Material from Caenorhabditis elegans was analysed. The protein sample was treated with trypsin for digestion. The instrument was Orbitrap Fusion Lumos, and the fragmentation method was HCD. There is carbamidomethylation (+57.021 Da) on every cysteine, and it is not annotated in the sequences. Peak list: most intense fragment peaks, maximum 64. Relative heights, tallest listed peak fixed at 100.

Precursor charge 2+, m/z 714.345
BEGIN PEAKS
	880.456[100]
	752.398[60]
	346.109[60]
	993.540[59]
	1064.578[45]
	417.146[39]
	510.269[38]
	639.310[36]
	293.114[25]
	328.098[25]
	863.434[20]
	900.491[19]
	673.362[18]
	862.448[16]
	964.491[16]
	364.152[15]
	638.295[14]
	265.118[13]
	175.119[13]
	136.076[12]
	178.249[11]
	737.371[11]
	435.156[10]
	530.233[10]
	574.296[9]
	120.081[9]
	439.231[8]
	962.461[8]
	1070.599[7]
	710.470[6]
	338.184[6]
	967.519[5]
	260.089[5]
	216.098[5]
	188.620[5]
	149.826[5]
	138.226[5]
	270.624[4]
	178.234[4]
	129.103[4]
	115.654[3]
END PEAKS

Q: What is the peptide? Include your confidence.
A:
- ESM[Oxidation]ALQLEATYR [0.99]

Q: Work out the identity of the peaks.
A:
175.119: y1
338.184: y2
439.231: y3
510.269: y4
639.310: y5
752.398: y6
880.456: y7
993.540: y8
1064.578: y9
435.156: b4
862.448: y7-H2O
863.434: y7-NH3
346.109: b3-H2O
417.146: b4-H2O
530.233: b5-H2O
265.118: int TY
136.076: immonium Y

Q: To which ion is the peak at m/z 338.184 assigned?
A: m/z 338.184 = y2; the last 2 residues (YR), charge 1+.

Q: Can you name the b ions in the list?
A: b4.

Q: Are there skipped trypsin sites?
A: Missed cleavages: none.